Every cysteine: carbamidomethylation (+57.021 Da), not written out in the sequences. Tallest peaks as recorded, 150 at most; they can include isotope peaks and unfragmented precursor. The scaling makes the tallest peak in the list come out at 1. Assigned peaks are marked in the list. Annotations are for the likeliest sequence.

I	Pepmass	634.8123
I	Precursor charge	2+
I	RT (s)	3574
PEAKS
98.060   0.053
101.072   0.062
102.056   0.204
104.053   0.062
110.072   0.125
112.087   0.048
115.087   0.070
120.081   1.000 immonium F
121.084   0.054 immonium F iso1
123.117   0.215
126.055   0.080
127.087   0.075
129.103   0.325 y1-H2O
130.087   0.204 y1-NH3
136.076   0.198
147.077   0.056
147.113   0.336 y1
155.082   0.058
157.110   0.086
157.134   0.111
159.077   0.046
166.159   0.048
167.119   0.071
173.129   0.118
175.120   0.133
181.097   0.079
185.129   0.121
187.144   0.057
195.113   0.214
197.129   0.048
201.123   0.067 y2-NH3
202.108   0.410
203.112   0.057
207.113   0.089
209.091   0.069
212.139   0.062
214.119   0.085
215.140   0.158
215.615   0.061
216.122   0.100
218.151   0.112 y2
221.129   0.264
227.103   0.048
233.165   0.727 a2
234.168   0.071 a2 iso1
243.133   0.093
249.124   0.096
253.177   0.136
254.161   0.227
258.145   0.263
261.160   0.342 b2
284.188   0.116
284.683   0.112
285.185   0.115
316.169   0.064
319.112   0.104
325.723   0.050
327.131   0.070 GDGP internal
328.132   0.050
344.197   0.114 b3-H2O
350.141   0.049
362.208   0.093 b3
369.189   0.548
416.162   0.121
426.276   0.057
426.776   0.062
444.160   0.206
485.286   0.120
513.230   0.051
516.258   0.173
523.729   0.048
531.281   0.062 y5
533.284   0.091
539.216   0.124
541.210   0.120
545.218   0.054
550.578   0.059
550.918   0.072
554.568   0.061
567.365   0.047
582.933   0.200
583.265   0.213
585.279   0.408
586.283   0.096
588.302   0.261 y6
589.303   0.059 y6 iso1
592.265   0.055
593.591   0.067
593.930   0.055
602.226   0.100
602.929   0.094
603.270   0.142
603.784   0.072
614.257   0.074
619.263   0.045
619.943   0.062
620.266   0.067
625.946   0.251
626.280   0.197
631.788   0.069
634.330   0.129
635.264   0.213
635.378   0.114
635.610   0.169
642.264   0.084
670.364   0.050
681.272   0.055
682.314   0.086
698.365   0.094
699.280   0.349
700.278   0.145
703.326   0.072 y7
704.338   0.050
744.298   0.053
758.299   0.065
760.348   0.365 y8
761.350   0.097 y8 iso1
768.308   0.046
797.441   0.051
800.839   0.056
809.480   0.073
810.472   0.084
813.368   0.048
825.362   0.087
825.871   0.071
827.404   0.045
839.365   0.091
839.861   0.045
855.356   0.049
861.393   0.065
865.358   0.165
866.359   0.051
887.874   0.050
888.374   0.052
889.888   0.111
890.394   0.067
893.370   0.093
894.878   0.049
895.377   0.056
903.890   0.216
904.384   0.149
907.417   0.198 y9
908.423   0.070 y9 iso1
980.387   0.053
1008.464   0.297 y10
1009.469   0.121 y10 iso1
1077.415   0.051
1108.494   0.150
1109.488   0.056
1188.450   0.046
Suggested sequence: FLTFGDGPTDAK
Posterior probability: 99%
Mods: none
Molecular formula: C58H85N13O19
Theoretical neutral mass: 1267.6085 Da
Error: +1.2 ppm
Intensity explained: 28%
Cleavages seen: 8 of 11
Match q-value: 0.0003
Protein's organism: Ectocarpus siliculosus
Neutral mass: 1267.610 Da
Residues whose order the peaks leave open: F1-L2, P8-D10

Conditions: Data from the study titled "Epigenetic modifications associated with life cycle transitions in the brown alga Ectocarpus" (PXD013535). The sample was taken from Ectocarpus siliculosus. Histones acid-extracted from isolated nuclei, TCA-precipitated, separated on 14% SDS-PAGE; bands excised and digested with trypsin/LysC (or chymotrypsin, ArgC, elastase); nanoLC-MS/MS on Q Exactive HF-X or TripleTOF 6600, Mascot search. Experimental condition: strain: Ec32; material: histones from isolated nuclei; extract: acid-extracted histones, SDS-PAGE gel band, protease digest. The enzyme used for digestion was trypsin. MS/MS on Q Exactive HF-X, fragmentation by HCD.